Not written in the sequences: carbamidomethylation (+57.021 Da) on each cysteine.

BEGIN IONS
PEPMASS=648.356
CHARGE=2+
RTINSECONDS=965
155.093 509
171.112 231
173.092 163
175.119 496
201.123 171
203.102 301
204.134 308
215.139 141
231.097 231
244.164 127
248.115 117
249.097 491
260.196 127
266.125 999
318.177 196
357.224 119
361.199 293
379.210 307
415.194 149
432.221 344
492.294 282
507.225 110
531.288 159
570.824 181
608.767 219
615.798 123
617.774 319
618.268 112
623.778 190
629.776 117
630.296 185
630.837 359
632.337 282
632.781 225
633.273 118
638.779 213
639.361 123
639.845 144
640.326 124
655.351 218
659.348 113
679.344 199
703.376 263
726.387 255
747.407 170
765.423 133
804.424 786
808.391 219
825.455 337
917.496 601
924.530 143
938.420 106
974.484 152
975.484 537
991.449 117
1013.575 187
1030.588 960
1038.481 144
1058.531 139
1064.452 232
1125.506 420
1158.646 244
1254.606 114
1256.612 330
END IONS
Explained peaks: 173.092 internal-TA, 201.123 internal-TV, 204.134 y2, 215.139 internal-IT, 248.115 b2-H2O, 249.097 b2-NH3, 266.125 b2, 318.177 y3, 361.199 b3-H2O, 379.210 b3, 415.194 y4-NH3, 432.221 y4, 492.294 b4, 531.288 y5, 570.824 y11-H2O++, 632.337 y6, 639.845 precursor-NH3++, 703.376 y7, 747.407 b7-H2O, 765.423 b7, 804.424 y8, 917.496 y9, 1030.588 y10, 1158.646 y11
Call: HQLITATVNNGK (near certain)
Modified residues: none
Explained intensity: 48%
Bonds covered: 10 of 11
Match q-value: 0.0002
Protein: 23 kDa subunit of oxygen evolving system of photosystem II (psbP2, I0B7J6)
Location: 223-234
Observed mass: 1294.697 Da

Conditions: Source species: Nicotiana benthamiana. Agroinfiltrated leaves; biotin-labelled proteins enriched on streptavidin beads, or GFP-fusions immunoprecipitated with anti-GFP nanobody beads; on-bead or S-trap trypsin digestion; C18 nanoLC, Q Exactive Plus positive mode, top-10 DDA. Sample conditions: material: leaf; treatment: biotin labelling; time: 30 min; extract: streptavidin enrichment of biotinylated proteins. The digestion used trypsin. MS2 fragmentation method: HCD.